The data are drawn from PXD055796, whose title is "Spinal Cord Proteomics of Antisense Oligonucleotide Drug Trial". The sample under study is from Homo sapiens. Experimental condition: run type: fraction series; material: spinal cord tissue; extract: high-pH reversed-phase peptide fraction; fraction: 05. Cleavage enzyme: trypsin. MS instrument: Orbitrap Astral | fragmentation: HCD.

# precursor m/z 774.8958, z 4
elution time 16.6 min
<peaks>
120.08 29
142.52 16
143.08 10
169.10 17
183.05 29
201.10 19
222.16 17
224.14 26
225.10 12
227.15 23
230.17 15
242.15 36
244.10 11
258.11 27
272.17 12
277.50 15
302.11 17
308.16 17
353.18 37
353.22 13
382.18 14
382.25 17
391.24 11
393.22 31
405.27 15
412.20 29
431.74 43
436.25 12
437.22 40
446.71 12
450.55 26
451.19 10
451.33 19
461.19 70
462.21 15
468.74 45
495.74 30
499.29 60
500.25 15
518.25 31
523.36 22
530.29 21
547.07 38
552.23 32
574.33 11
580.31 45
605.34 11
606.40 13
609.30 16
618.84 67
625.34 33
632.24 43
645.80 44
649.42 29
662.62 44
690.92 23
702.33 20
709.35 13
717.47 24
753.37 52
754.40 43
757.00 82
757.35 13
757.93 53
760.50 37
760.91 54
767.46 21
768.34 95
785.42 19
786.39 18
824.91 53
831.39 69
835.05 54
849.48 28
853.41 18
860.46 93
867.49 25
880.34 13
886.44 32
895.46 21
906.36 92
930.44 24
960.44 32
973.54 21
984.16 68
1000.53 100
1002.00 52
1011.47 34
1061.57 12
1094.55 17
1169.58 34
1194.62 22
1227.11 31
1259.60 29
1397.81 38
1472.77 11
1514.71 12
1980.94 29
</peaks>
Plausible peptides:
1) (+304.21)-MGSENLNEQLEEFLANIGTSVQNVR, 90%
Elemental formula: C125[13C]7H215N35[15N]2O46S; Precursor error: +0.7 ppm; Explained intensity: 10%; From protein: DCC-interacting protein 13-alpha (APPL1, Q9UKG1); Protein's organism: Homo sapiens; Neutral mass: 3095.554 Da; Stretches of unproven order: G2-S3, N5-Q9, L10-N16, G18-R25
Fragment annotation:
120.08: imm(F)
393.22: y(7)-H2O++
436.25: b(1)
580.31: b(3)
709.35: b(4)
785.42: y(7)-H2O
860.46: y(8)
895.46: y(16)++
973.54: y(9)
1194.62: y(21)++